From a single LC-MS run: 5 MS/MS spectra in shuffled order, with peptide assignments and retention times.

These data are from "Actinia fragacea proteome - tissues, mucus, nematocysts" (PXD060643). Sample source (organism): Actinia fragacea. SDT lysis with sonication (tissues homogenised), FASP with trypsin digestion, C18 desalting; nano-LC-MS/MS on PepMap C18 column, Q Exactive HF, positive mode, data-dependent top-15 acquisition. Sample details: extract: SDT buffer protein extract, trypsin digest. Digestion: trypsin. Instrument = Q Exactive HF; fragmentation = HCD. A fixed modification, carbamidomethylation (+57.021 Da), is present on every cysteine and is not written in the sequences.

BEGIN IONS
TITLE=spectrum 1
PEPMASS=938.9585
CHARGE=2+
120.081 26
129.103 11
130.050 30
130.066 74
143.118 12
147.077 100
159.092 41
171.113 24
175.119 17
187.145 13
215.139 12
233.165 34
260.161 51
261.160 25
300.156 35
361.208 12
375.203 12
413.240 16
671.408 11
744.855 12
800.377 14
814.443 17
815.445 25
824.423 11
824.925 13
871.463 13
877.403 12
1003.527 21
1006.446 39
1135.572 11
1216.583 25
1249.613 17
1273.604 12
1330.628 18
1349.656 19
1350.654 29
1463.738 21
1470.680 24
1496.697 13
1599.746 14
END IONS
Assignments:
ion	m/z
y1+	147.08
y2+	260.16
y3+	361.21
y8+	871.46
b2+	261.16
b3+	375.20
b8+	877.40
b9+	1006.45
b11+	1216.58
b12+	1273.60
b13+	1330.63
y1-NH3+	130.05
b15-H2O+	1599.75
b15-H2O++	800.38
a2+	233.17
int. LG-CO	143.12
int. LG	171.11
int. TI-CO	187.15
int. TI	215.14
immonium F	120.08
immonium W	159.09
Peptide: LFNSGDKDEPLGGWTIQ
Probability correct: 0.99
Retention time: 66.4 min

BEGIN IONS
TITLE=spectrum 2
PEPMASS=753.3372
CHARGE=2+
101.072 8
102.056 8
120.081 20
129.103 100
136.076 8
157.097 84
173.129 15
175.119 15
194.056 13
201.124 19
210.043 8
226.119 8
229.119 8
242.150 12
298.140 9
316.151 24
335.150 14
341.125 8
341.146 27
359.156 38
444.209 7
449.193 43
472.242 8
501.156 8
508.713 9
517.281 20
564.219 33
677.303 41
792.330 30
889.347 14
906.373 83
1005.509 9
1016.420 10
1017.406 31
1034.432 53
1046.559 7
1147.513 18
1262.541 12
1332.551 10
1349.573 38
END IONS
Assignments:
ion	m/z
y1+	175.12
y2+	335.15
y3+	449.19
y4+	564.22
y5+	677.30
y6+	792.33
y7+	906.37
y8+	1034.43
y9+	1147.51
y10+	1262.54
y11+	1349.57
b1+	157.10
b3+	359.16
b4+	472.24
y7-NH3+	889.35
y8-H2O+	1016.42
y8-NH3+	1017.41
y8-H2O++	508.71
y11-NH3+	1332.55
b2-H2O+	226.12
b3-H2O+	341.15
a1+	129.10
int. DL-CO	201.12
int. DL	229.12
int. LQ	242.15
int. SDL-H2O	298.14
int. SDL	316.15
int. SDLQ	444.21
immonium Q	101.07
Peptide: [Carbamyl]-ISDLQNDLDNCR
Probability correct: 0.90
Retention time: 63.6 min

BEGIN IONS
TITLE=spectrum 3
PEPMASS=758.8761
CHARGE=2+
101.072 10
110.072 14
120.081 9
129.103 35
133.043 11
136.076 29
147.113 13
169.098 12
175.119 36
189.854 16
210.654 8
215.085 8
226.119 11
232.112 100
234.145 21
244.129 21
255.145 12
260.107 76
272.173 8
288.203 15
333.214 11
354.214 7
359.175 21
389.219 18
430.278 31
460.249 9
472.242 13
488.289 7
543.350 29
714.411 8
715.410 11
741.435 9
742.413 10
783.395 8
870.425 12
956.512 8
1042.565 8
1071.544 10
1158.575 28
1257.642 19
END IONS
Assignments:
ion	m/z
y1+	147.11
y2+	234.15
y3+	333.21
y5+	543.35
y7+	714.41
y9+	956.51
y10+	1071.54
y11+	1158.58
y12+	1257.64
b2+	260.11
b3+	359.18
y1-H2O+	129.10
a1+	133.04
a2+	232.11
immonium Q	101.07
Peptide: CVVSN[Deamidated]NQGNPLVSK
Probability correct: 0.90
Retention time: 31.7 min

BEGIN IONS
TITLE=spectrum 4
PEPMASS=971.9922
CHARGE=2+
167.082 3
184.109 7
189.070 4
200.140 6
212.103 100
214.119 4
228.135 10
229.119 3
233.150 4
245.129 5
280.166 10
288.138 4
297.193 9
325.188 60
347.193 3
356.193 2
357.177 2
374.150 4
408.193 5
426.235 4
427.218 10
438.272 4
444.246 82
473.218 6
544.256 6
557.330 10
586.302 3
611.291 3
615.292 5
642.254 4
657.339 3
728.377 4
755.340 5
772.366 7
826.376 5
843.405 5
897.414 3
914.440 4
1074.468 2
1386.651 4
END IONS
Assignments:
ion	m/z
y2+	233.15
y3+	347.19
y4+	444.25
y5+	557.33
b2+	189.07
b3+	288.14
b7+	772.37
b8+	843.41
b9+	914.44
b10+	1074.47
b13+	1386.65
y4-H2O+	426.24
y4-NH3+	427.22
b6-NH3+	642.25
b7-NH3+	755.34
b8-NH3+	826.38
b9-NH3+	897.41
int. IPN	325.19
int. QNL	356.19
int. VEQ	357.18
int. CVN	374.15
int. IPNI	438.27
int. CVNV	473.22
Peptide: GMVEQNLAACVNVIPNIT
Probability correct: 0.99
Retention time: 75.3 min

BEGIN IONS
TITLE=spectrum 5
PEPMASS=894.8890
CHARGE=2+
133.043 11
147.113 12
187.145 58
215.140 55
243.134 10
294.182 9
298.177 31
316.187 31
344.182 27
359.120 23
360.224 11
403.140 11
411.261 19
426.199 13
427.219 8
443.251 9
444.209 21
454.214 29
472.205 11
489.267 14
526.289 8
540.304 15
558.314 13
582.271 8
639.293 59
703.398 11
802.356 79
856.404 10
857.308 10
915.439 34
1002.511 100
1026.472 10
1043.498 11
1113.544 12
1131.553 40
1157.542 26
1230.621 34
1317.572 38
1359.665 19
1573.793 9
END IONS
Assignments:
ion	m/z
y1+	147.11
y2+	294.18
y3+	454.21
y4+	582.27
y5+	639.29
y6+	802.36
y7+	915.44
y8+	1043.50
y9+	1157.54
y10+	1317.57
b4+	359.12
b5+	472.21
y8-NH3+	1026.47
b8-NH3+	857.31
a5+	444.21
int. CNQ	403.14
immonium C(cam)	133.04
Peptide: N[Deamidated]GEGLCNQIYGQCFK
Probability correct: 0.98
Retention time: 54.6 min